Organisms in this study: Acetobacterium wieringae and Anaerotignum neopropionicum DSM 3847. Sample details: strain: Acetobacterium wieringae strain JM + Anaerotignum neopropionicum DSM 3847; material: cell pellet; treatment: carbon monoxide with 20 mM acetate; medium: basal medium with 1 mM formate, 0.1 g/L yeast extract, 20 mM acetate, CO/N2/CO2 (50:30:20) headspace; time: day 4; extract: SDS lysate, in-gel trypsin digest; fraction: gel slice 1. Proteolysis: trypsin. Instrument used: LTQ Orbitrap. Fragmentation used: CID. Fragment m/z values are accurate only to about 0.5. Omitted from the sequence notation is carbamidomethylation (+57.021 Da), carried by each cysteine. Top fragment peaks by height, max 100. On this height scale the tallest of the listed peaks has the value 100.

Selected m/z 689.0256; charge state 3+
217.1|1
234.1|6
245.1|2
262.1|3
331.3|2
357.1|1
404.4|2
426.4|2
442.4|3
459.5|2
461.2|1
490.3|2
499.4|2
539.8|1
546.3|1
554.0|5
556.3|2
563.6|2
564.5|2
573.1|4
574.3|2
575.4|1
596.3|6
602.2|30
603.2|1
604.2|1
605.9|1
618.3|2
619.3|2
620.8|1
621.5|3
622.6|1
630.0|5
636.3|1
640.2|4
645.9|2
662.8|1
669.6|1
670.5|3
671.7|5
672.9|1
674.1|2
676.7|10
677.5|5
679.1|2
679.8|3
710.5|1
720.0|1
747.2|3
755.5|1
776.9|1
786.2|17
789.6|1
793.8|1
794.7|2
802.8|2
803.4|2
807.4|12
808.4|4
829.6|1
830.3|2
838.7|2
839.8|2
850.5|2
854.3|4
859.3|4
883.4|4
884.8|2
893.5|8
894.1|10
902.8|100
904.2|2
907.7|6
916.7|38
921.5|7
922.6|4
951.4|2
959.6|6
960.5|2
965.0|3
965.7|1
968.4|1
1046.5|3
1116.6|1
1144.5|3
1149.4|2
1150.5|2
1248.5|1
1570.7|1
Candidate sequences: {"FNPTLKEEGKNPFTLDSK": "99%"}
Mods: none
Elemental formula: C93H145N23O30
Theoretical neutral mass: 2064.0528 Da
Intensity explained: 53%
Taxon: Anaerotignum neopropionicum
Measured neutral mass: 2064.055 Da
Order taken from the database: F1-N2, P3-E8, G9-K10, P12-D16, S17-K18
Explained peaks: b2-NH3 at 245.1, b2 at 262.1, y10 2+ at 554.0, b5-NH3 at 556.3, y16 3+ at 602.2, b11 2+ at 630.0, y7 at 807.4, y7 isotope at 808.4, y16-H2O 2+ at 893.5, y16 2+ at 902.8, b16 2+ at 916.7, y8 at 921.5, y8 isotope at 922.6, b10 at 1144.5